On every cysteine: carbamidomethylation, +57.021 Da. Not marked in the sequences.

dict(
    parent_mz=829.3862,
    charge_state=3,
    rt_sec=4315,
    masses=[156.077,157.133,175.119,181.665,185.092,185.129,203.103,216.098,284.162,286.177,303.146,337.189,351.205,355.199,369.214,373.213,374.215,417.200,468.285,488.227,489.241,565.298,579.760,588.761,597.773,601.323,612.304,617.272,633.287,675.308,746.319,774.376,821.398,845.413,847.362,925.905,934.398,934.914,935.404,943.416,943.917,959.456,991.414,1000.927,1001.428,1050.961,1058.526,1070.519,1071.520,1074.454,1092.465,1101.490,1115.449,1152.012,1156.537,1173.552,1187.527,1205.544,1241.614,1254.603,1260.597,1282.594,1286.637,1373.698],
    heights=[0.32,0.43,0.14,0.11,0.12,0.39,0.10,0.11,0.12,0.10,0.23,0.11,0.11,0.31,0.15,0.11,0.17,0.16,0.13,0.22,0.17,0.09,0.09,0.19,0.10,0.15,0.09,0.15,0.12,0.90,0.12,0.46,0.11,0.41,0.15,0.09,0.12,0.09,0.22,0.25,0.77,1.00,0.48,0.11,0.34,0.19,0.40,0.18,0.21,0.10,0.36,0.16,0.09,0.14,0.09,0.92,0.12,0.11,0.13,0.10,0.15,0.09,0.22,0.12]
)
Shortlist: no reliable match
Measured neutral mass: 2485.137 Da

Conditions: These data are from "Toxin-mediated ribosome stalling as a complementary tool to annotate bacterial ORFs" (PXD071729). The sample was taken from Mycobacterium tuberculosis H37Rv. Peptides were generated by digestion with trypsin. Source instrument: Orbitrap Eclipse.